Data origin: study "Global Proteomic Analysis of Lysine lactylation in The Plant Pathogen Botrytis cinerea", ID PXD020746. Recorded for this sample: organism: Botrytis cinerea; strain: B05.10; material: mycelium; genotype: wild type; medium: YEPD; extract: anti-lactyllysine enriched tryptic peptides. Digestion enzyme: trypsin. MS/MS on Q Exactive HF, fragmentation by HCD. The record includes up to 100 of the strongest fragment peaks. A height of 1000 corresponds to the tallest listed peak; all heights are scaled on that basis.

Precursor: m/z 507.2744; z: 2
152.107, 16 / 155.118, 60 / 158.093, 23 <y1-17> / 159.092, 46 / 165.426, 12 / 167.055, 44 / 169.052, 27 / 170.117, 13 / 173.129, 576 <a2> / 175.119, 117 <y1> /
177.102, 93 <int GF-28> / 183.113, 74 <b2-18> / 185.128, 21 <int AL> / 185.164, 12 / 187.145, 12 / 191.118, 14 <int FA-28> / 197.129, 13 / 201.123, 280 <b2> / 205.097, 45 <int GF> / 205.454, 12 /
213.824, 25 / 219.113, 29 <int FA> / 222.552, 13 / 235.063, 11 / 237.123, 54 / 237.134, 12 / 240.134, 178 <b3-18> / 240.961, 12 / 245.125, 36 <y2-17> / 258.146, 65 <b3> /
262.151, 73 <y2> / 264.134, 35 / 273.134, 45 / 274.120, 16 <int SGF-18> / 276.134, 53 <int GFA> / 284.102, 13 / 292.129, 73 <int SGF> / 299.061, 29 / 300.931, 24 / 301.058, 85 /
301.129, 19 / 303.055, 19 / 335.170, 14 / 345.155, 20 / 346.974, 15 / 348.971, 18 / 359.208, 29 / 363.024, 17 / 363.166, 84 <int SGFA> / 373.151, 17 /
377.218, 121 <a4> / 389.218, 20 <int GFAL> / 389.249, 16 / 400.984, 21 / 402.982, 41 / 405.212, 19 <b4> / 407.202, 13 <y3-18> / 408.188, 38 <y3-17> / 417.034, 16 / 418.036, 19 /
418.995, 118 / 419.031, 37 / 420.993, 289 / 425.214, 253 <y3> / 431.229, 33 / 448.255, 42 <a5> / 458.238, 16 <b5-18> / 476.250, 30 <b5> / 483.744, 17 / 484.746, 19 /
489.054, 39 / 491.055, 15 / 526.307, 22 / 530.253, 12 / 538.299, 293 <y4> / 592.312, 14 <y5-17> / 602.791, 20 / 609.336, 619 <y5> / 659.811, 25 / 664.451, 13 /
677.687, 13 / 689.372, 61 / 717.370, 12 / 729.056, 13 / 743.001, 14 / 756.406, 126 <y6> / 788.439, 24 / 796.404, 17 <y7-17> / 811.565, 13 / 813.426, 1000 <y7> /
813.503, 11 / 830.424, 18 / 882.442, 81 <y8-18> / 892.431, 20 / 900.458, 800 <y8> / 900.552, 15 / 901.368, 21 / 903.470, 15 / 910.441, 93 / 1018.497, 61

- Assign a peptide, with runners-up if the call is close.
  - LSGFALYSR (confident, 99%)